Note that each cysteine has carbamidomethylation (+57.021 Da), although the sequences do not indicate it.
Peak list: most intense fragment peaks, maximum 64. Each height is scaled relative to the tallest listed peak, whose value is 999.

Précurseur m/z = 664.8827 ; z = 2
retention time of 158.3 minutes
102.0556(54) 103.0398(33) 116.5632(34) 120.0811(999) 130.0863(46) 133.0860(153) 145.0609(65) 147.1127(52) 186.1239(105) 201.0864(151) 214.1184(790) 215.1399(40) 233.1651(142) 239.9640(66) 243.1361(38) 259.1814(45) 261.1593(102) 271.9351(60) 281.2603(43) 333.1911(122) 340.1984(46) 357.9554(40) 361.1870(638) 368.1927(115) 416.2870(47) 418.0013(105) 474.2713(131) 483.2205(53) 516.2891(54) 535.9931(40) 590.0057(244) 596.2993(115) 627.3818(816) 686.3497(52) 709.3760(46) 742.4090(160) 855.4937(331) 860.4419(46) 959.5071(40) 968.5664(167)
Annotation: 147.11 is y1, 416.29 is y4, 627.38 is y6, 742.41 is y7, 855.49 is y8, 214.12 is b2, 361.19 is b3, 474.27 is b4, 130.09 is y1-NH3, 186.12 is a2, 333.19 is a3, 233.17 is LF-CO internal, 261.16 is LF internal, 368.19 is PNGV internal, 120.08 is imm. F
Candidate sequences:
- [Carbamyl]-GLFIIDPNGVIK | 0.90
Modified residues: carbamylation on the N-terminus; Formula: C62H101N15O17; Mass error: +0.6 ppm; Share of listed intensity explained: 72%; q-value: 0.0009; Protein: Thioredoxin-dependent peroxide reductase, mitochondrial (PRDX3, P30048); Taxon: Homo sapiens; Neutral mass: 1327.751 Da; Order taken from the database: G1-L2, P7-N8, G9-I11

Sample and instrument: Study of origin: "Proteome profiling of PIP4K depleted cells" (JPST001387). Sample source (organism): Homo sapiens. Experimental condition: strain: U2OS; material: cells. Cleavage enzyme: trypsin. Source instrument: Q Exactive.